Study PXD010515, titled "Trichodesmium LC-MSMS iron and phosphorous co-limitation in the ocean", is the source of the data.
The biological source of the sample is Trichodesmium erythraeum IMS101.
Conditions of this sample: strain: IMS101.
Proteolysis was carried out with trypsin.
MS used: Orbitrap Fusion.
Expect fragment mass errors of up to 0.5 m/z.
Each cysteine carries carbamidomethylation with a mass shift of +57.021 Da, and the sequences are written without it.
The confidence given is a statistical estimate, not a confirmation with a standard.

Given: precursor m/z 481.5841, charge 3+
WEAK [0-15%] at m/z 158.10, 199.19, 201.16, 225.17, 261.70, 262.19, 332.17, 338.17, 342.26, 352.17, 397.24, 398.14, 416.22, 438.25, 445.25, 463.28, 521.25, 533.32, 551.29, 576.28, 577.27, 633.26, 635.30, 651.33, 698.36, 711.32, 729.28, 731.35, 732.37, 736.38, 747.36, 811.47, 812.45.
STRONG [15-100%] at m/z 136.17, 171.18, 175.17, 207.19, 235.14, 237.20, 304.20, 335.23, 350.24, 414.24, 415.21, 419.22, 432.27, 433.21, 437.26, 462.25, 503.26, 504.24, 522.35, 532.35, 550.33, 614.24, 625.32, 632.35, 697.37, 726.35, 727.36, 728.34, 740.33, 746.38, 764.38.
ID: LVHSLFNEAQER (99%)
Monoisotopic mass: 1441.7314 Da
Precursor mass error: -0.6 ppm
Explained intensity: 52%
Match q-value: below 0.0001
Protein's organism: Trichodesmium erythraeum
Observed mass: 1441.730 Da
Stretches of unproven order: L1-H3
Explained peaks:
y1-NH3+	158.10
y1+	175.17
y2+	304.20
b3+	350.24
y3-H2O+	414.24
y3-NH3+	415.21
y3-NH3+ isotope	416.22
b4-H2O+	419.22
y3+	432.27
y3+ isotope	433.21
b4+	437.26
b4+ isotope	438.25
y4+	503.26
y4+ isotope	504.24
a5+	522.35
b5-H2O+	532.35
b5-H2O+ isotope	533.32
b5+	550.33
y5+	632.35
y5+ isotope	633.26
b6+	697.37
b6+ isotope	698.36
y6+	746.38
y6+ isotope	747.36
b7+	811.47
b7+ isotope	812.45